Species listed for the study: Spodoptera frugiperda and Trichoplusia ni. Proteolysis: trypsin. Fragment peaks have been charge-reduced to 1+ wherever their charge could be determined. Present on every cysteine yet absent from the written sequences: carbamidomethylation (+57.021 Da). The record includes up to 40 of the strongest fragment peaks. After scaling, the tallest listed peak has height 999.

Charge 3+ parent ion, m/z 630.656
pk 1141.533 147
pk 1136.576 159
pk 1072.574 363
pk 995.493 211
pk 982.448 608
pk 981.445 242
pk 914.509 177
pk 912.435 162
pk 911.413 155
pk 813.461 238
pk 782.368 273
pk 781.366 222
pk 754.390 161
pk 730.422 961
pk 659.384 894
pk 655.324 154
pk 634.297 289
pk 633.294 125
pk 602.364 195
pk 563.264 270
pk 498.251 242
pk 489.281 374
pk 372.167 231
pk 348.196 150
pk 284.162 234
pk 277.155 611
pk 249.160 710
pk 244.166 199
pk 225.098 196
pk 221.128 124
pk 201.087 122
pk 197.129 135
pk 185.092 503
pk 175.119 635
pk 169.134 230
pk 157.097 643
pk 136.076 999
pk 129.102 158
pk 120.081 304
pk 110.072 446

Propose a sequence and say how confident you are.
SPVFSHVSATM(ox)AGLNTVR
Chance of being right: 99%

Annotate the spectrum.
110.072	imm H
120.081	imm F
157.097	a2+
169.134	int. PV-CO
175.119	y1+
185.092	b2+
197.129	int. PV
225.098	int. SH
284.162	b3+
372.167	int. FSH
489.281	y4+
498.251	b10-H2O++
602.364	y5+
655.324	b6+
659.384	y6+
730.422	y7+
754.390	b7+
813.461	y8-CH4SO+
914.509	y9-CH4SO+
995.493	b10-H2O+
1072.574	y11-CH4SO+
1136.576	y11+

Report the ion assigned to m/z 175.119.
Peak m/z 175.119 -> y1+: the last residue (R), charge 1+.

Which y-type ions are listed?
y1, y4, y5, y6, y7 and y11.